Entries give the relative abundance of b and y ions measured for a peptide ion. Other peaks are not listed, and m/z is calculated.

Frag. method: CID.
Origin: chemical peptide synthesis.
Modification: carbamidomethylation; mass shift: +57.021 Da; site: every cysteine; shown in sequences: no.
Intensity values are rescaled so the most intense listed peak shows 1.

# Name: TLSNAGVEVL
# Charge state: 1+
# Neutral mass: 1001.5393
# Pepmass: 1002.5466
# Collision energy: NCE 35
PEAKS
{459.281, 0.012} [y4]
{487.251, 0.074} [b5]
{516.303, 0.025} [y5]
{544.273, 0.025} [b6]
{587.340, 0.086} [y6]
{643.341, 0.222} [b7]
{701.383, 0.099} [y7]
{772.384, 0.284} [b8]
{788.415, 0.198} [y8]
{871.452, 1.000} [b9]
//

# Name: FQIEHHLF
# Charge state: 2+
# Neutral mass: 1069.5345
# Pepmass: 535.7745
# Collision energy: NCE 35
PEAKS
{166.086, 0.210} [y1]
{276.134, 0.330} [b2]
{277.148, 0.110} [y4 2+]
{279.170, 0.070} [y2]
{341.669, 0.090} [y5 2+]
{389.218, 0.140} [b3]
{396.693, 0.150} [b6 2+]
{398.211, 0.040} [y6 2+]
{416.229, 0.100} [y3]
{453.235, 1.000} [b7 2+]
{462.240, 0.390} [y7 2+]
{518.261, 0.930} [b4]
{553.288, 0.080} [y4]
{655.320, 0.050} [b5]
{682.331, 0.150} [y5]
{792.379, 0.240} [b6]
{795.415, 0.470} [y6]
{905.463, 0.150} [b7]
{923.473, 0.040} [y7]
//

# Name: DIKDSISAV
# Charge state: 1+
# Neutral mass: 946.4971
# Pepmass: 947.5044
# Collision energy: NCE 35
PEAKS
{357.213, 0.090} [b3]
{472.240, 0.400} [b4]
{476.271, 0.010} [y5]
{559.272, 0.190} [b5]
{591.298, 0.030} [y6]
{672.356, 0.740} [b6]
{719.393, 0.400} [y7]
{759.388, 0.310} [b7]
{830.425, 1.000} [b8]
{832.477, 0.690} [y8]
//

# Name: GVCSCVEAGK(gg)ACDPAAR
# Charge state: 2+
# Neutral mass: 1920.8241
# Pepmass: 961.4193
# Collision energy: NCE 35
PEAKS
{317.193, 0.040} [y3]
{414.246, 1.000} [y4]
{529.273, 0.100} [y5]
{530.254, 0.030} [y9 2+]
{564.190, 0.050} [b5]
{565.772, 0.020} [y10 2+]
{617.271, 0.010} [b11 2+]
{630.294, 0.020} [y11 2+]
{663.259, 0.070} [b6]
{679.828, 0.020} [y12 2+]
{689.304, 0.270} [y6]
{697.286, 0.020} [b12 2+]
{754.800, 0.030} [b13 2+]
{759.843, 0.050} [y13 2+]
{760.341, 0.690} [y7]
{792.302, 0.090} [b7]
{803.359, 0.060} [y14 2+]
{863.339, 0.110} [b8]
{874.363, 0.050} [b16 2+]
{883.374, 0.260} [y15 2+]
{920.360, 0.100} [b9]
{932.909, 0.120} [y16 2+]
{1002.479, 0.170} [y8]
{1059.500, 0.540} [y9]
{1130.537, 0.400} [y10]
{1162.498, 0.340} [b10]
{1233.535, 0.140} [b11]
{1259.580, 0.450} [y11]
{1358.648, 0.150} [y12]
{1393.566, 0.080} [b12]
{1508.593, 0.590} [b13]
{1518.679, 0.030} [y13]
{1605.711, 0.060} [y14]
{1676.682, 0.040} [b15]
{1747.720, 0.060} [b16]
//

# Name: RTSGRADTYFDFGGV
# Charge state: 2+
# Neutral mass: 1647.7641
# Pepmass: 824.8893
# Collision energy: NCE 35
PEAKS
{372.691, 0.080} [b7 2+]
{558.311, 0.020} [b5]
{578.281, 0.030} [b10 2+]
{629.348, 0.010} [b6]
{635.794, 1.000} [b11 2+]
{641.293, 0.010} [y6]
{696.315, 0.020} [y13 2+]
{709.328, 0.030} [b12 2+]
{744.375, 0.100} [b7]
{766.350, 0.070} [b14 2+]
{905.404, 0.030} [y8]
//

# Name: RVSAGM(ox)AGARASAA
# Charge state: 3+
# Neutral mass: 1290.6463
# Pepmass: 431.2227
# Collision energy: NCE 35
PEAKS
{161.092, 0.060} [y2]
{248.124, 0.010} [y3]
{302.164, 0.060} [y7 2+]
{309.655, 0.230} [b6 2+]
{319.161, 0.020} [y4]
{337.683, 0.100} [y8 2+]
{343.209, 0.010} [b3]
{345.174, 0.270} [b7 2+]
{373.684, 0.170} [b8 2+]
{409.203, 0.360} [b9 2+]
{411.200, 0.060} [y9 2+]
{414.246, 0.030} [b4]
{471.267, 0.090} [b5]
{475.262, 0.050} [y5]
{487.253, 0.070} [b10 2+]
{518.746, 0.020} [y12 2+]
{522.772, 0.110} [b11 2+]
{546.299, 0.130} [y6]
{566.288, 0.450} [b12 2+]
{568.280, 0.010} [y13 2+]
{601.807, 1.000} [b13 2+]
{603.321, 0.300} [y7]
{618.303, 0.110} [b6]
{674.358, 0.120} [y8]
{689.340, 0.030} [b7]
//